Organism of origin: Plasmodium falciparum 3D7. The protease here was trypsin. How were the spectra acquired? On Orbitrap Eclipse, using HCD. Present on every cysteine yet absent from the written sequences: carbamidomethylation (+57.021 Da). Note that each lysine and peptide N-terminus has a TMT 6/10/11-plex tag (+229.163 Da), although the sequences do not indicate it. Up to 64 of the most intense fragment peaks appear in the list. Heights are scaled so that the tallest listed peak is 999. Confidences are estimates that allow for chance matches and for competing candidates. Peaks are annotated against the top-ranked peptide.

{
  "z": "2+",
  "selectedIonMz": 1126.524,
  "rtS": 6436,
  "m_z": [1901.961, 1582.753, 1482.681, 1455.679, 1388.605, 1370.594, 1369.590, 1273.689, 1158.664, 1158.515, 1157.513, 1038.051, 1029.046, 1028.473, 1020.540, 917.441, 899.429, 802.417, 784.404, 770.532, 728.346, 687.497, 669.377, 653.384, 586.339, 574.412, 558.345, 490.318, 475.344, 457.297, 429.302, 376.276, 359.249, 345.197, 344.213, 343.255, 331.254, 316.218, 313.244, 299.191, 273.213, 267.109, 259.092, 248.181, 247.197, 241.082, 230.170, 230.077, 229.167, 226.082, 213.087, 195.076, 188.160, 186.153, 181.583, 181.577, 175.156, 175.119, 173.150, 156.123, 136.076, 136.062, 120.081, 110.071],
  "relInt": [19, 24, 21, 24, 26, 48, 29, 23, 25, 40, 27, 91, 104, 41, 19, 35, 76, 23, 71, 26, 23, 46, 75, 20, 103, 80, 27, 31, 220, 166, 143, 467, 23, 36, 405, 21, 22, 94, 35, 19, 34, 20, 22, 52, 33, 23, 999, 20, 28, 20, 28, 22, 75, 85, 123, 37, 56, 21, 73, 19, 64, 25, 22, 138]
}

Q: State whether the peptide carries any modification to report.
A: Yes. What should be reported: phosphorylation on T4 and phosphorylation on T10.

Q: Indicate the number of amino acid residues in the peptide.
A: 14 residues long.

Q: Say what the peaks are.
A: 376.276 is y1 +K, 475.344 is y2 +V, 574.412 is y3 +V, 687.497 is y4 +L, 344.213 is b1 +N, 457.297 is b2 +I, 586.339 is b3 +E, 359.249 is y1-NH3, 770.532 is y5-H3PO4, 669.377 is b4-H3PO4, 784.404 is b5-H3PO4, 899.429 is b6-H3PO4, 1028.473 is b7-H3PO4, 1157.513 is b8-H3PO4, 316.218 is a1, 429.302 is a2, 558.345 is a3, 241.082 is int EE-H2O, 259.092 is int EE, 230.170 is tag ion

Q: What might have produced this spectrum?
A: NIET(ph)DDEEET(ph)LVVK, 99%

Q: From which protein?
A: Mature parasite-infected erythrocyte surface antigen (PF3D7_0500800, Q8I492), residues 445 to 458.

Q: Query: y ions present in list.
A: y1, y2, y3 and y4.

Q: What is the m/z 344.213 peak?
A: Peak m/z 344.213 -> b1: the first residue (N), charge 1+.

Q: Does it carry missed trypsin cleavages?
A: No.